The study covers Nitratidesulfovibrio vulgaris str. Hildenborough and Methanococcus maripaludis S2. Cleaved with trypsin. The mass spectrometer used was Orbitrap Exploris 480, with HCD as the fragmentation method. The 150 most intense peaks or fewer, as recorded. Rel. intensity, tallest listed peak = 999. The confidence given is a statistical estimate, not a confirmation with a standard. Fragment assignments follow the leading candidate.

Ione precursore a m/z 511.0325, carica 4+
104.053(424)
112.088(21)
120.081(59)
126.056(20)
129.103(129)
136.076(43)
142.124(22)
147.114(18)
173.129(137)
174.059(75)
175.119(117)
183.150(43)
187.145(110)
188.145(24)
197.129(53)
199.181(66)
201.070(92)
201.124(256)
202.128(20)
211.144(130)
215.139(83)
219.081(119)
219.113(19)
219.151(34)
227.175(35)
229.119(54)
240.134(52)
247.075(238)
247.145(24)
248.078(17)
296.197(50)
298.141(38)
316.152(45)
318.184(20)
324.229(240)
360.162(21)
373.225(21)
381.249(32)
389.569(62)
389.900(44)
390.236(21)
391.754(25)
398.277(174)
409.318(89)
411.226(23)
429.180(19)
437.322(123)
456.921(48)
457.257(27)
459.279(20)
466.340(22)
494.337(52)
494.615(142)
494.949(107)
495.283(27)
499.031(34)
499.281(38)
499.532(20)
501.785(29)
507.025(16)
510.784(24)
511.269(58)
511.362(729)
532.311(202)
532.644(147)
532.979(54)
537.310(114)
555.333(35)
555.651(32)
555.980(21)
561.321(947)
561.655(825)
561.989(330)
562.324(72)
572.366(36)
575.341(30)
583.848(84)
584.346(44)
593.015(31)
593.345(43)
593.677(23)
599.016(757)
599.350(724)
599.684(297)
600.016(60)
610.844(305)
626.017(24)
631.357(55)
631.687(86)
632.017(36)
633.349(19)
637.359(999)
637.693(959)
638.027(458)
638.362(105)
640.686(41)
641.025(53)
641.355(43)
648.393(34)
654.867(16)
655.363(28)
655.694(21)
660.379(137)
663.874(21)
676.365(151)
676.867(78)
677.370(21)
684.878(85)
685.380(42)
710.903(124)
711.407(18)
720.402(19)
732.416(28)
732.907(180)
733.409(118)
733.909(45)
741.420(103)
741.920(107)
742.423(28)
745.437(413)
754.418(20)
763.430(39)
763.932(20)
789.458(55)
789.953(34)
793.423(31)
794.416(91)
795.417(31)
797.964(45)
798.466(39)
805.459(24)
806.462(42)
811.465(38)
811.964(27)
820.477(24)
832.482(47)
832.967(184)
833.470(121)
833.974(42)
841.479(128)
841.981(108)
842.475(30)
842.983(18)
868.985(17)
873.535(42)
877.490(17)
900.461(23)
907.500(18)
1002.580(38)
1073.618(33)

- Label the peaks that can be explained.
  637.359  y16³⁺
637.693  y16³⁺ isotope
561.321  y14³⁺
561.655  y14³⁺ isotope
599.016  y15³⁺
599.350  y15³⁺ isotope
638.027  y16³⁺ 2nd isotope
104.053  immonium M
561.989  y14³⁺ 2nd isotope
599.684  y15³⁺ 2nd isotope
201.124  int. IS
324.229  int. PLL
247.075  b2
532.311  y13³⁺
832.967  y14-NH3²⁺
732.907  y12-NH3²⁺
676.365  y11-NH3²⁺
532.644  y13³⁺ isotope
494.615  y12³⁺
173.129  int. IS-CO
211.144  int. PL
841.479  y14²⁺
833.470  y14-NH3²⁺ isotope
219.081  a2
733.409  y12-NH3²⁺ isotope
175.119  y1
841.981  y14²⁺ isotope
741.920  y12²⁺ isotope
494.949  y12³⁺ isotope
638.362  y16³⁺ 3rd isotope
741.420  y12²⁺
684.878  y11²⁺
583.848  y9²⁺
676.867  y11-NH3²⁺ isotope
562.324  y14³⁺ 3rd isotope
199.181  int. II-CO
389.569  y9³⁺
600.016  y15³⁺ 3rd isotope
229.119  int. DI
532.979  y13³⁺ 2nd isotope
456.921  y11³⁺
733.909  y12-NH3²⁺ 2nd isotope
797.964  y13²⁺
316.152  int. DIS
584.346  y9²⁺ isotope
389.900  y9³⁺ isotope
183.150  int. PL-CO
685.380  y11²⁺ isotope
833.974  y14-NH3²⁺ 2nd isotope
798.466  y13²⁺ isotope
298.141  int. DIS-H2O
572.366  y4
555.333  y4-NH3
227.175  int. II
842.475  y14²⁺ 2nd isotope
732.416  y12-H2O²⁺
742.423  y12²⁺ 2nd isotope
495.283  y12³⁺ 2nd isotope
457.257  y11³⁺ isotope
391.754  y6²⁺
360.162  b3
390.236  y9³⁺ 2nd isotope
677.370  y11-NH3²⁺ 2nd isotope
112.088  immonium R-NH3
459.279  y3
202.128  int. IS isotope
429.180  b4-H2O
842.983  y14²⁺ 3rd isotope
248.078  b2 isotope

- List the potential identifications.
  - MDISIISDRNNPLLQRR - 0.99
Likely interfering peptide: ITVFAEKPGFVIGR (3+), giving b2 215.139, y7 745.437, b7 789.458, y8 873.535, y9 1002.580, y10 1073.618